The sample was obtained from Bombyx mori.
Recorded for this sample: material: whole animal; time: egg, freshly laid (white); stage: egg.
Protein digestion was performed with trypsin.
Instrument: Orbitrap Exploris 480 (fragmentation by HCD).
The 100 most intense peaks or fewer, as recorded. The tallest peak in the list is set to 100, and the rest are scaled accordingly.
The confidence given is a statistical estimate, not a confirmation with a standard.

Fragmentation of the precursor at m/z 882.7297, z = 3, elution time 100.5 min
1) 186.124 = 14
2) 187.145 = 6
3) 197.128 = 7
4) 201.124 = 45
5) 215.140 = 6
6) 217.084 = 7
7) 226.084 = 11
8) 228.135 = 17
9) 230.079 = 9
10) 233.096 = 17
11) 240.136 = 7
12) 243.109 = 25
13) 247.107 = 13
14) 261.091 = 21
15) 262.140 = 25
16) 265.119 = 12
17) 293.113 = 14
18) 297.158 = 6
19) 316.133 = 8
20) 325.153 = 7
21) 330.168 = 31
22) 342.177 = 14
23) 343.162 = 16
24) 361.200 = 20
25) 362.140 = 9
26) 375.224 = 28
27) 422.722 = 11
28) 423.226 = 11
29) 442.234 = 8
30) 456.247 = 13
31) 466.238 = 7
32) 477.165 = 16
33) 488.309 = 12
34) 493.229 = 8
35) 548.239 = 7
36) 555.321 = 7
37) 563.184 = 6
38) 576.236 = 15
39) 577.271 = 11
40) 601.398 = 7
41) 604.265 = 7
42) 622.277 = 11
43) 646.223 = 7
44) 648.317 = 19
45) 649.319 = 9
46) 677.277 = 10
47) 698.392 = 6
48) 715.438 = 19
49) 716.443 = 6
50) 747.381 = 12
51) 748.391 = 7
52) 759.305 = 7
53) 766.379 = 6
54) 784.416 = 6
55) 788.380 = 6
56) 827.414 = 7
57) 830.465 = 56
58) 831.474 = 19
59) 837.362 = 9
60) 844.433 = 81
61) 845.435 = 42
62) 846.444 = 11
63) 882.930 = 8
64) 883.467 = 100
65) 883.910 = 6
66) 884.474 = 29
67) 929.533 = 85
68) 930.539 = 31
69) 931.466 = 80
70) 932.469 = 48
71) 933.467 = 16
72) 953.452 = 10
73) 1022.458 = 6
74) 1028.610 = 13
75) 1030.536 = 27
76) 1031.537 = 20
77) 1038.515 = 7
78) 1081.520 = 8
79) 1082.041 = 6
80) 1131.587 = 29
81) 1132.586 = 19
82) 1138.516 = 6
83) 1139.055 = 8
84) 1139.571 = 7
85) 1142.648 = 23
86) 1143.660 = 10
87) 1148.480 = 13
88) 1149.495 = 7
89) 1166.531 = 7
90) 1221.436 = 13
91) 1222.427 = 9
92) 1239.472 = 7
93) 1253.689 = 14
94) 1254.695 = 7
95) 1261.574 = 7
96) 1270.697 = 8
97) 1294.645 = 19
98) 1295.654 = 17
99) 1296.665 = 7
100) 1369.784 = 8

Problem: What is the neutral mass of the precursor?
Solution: 2645.167 Da, calculated as (m/z − 1.00728) × 3.

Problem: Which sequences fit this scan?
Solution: METDVTGDC[+57.0215]ETLYTVSPVASEWR
Estimated probability: 0.99

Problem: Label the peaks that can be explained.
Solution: y7+ (844.433); y8+ (931.466); y8+ 13C (932.469); y7+ 13C (845.435); y10+ (1131.587); y9+ (1030.536); b2+ (261.091); y2+ (361.200); y9+ 13C (1031.537); y10+ 13C (1132.586); y5+ (648.317); y11+ (1294.645); a2+ (233.096); y11+ 13C (1295.654); b4+ (477.165); y8+ 13C2 (933.467); b5+ (576.236); b11-H2O+ (1221.436); y6+ (747.381); y4+ (577.271); y7+ 13C2 (846.444); y7++ 13C (423.226); y7++ (422.722); b6+ (677.277); b3+ (362.140); y5+ 13C (649.319); y8++ (466.238); y7-NH3+ (827.414); a5+ (548.239); y11+ 13C2 (1296.665); b11+ (1239.472)

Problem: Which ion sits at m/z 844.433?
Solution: m/z 844.433: y7+, the last 7 residues (PVASEWR), charge 1+.